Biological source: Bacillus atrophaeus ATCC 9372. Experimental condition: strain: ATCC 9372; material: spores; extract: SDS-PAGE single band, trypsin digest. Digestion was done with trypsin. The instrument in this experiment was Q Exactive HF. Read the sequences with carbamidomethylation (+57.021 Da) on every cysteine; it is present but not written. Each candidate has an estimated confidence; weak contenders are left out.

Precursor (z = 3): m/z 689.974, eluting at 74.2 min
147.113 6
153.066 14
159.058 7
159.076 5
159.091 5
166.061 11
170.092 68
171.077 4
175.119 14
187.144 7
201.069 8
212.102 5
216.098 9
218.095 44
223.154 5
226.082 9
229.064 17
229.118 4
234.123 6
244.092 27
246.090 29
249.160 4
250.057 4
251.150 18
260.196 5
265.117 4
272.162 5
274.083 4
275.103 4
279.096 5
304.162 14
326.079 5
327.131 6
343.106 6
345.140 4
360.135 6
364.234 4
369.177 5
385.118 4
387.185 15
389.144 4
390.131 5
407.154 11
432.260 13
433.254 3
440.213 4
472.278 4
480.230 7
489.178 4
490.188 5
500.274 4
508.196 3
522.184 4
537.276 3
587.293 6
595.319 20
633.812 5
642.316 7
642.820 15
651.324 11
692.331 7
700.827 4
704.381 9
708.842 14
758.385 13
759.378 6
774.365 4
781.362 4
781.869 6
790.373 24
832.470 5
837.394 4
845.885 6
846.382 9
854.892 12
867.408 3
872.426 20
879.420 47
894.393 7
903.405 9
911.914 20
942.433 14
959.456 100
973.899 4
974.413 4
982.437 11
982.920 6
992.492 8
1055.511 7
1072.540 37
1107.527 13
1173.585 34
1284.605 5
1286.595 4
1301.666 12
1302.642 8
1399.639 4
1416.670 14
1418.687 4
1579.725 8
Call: NMNEYDQTISNYYKER
Probability correct: 99%
Elemental formula: C88H130N24O32S
Monoisotopic mass: 2066.9004 Da
Explained intensity: 61%
Protein's organism: Bacillus atrophaeus
Stretches of unproven order: N1-M2
Peaks accounted for: y1 175.12, y2 304.16, y3 432.26, y4 595.32, y5 758.39, y6 872.43, y7 959.46, y7 2+ 480.23, y8 1072.54, y9 1173.59, y9 2+ 587.29, y10 1301.67, y10 2+ 651.32, y11 1416.67, y11 2+ 708.84, y12 1579.73, y12 2+ 790.37, y13 2+ 854.89, y14 2+ 911.91, b2 246.09, b3 360.14, b4 489.18, y7-NH3 942.43, y8-NH3 1055.51, y10-NH3 1284.61, y10-H2O 2+ 642.32, y10-NH3 2+ 642.82, y11-NH3 1399.64, y12-H2O 2+ 781.36, y12-NH3 2+ 781.87, y13-H2O 2+ 845.89, y13-NH3 2+ 846.38, y14-NH3 2+ 903.41, b2-NH3 229.06, b3-NH3 343.11, a2 218.10, int NE-CO 216.10, int NE-H2O 226.08, int NE 244.09, int YD 279.10, int YY 327.13, int DQT 345.14, int NEY-H2O 389.14, int NEY 407.15, int NEYD 522.18